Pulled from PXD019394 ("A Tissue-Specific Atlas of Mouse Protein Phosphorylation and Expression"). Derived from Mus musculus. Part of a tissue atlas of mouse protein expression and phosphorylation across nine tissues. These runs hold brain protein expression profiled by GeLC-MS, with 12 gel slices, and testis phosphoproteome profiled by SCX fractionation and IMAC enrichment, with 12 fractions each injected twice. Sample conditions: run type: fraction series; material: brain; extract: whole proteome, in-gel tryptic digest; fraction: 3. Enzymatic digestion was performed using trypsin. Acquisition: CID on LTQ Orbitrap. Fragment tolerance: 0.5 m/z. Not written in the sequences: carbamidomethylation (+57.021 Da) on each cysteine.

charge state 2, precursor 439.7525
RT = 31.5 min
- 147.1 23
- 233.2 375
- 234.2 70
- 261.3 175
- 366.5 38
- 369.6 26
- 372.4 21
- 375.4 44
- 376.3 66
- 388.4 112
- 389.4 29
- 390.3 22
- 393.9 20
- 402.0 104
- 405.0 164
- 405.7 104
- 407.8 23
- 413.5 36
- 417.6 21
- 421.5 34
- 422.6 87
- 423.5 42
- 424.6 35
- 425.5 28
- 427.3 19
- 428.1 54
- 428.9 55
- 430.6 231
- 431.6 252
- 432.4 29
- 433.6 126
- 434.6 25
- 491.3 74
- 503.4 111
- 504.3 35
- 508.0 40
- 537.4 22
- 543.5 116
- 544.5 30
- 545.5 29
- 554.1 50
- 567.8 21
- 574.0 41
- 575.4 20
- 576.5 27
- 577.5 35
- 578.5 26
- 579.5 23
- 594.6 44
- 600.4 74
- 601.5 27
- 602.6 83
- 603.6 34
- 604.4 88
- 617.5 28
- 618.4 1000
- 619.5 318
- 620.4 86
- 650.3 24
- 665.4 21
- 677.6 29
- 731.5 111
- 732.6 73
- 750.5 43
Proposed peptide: no peptide assigned
Precursor neutral mass: 877.490 Da